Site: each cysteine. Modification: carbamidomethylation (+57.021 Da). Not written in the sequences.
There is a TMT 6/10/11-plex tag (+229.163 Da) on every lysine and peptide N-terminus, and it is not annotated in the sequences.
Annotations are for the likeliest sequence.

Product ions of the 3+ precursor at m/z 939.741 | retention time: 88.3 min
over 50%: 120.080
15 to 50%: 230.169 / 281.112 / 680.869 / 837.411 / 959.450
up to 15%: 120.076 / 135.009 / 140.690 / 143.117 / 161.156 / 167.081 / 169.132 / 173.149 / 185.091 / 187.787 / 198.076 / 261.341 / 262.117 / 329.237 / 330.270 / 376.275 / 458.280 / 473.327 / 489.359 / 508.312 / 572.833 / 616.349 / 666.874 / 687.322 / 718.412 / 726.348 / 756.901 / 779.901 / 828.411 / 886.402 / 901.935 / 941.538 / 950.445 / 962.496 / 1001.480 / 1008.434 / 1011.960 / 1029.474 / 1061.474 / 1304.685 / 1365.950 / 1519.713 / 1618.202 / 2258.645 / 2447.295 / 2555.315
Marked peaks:
120.080	imm F
230.169	tag ion
262.117	internal GFG
281.112	y2
329.237	b1
458.280	b2
508.312	b5++
572.833	b6++
616.349	b7++
680.869	b8++
779.901	b10-H3PO4++
837.411	b11-H3PO4++
886.402	b11++
901.935	b12-H3PO4++
959.450	b13-H3PO4++
1008.434	b13++
1061.474	b15-H3PO4++
Best hit: VEAKEESEES(ph)DEDM(ox)GFGLFD, probability 0.98
Modifications: phosphorylation on S10 and oxidation on M14; Molecular formula: C111[13C]8H180N23[15N]2O49PS; Explained intensity: 63%; Order not shown by the fragments: A3-E5, E9-D11, E12-D13, M14-L18, F19-D20

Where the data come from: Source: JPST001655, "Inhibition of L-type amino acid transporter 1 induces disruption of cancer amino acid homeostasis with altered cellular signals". Sample from Homo sapiens. Protease: trypsin. The mass spectrometer was Q Exactive.